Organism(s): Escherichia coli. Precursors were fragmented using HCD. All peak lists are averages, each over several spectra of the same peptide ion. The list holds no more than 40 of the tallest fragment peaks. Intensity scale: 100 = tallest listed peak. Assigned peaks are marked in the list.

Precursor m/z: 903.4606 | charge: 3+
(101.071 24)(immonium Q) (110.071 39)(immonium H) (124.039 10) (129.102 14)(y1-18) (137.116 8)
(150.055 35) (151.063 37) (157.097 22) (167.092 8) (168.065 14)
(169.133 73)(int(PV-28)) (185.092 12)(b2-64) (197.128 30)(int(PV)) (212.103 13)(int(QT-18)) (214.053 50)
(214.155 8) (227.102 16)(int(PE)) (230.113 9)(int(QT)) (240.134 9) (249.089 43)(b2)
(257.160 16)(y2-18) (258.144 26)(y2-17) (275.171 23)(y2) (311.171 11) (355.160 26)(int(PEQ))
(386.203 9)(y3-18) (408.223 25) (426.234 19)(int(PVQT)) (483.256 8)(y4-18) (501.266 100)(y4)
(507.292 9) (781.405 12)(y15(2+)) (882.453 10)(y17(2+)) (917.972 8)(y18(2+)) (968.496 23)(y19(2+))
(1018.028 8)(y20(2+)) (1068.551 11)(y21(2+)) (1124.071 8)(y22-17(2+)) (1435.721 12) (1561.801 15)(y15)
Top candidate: TM[+15.9949]PVQTVTATTPSGSRPAVTAHPEQK
Certainty: probable, 90%
Calculated mass: 2707.3599 Da
Intensity explained: 70%
Bonds covered: 9 of 25
Taxon: Escherichia coli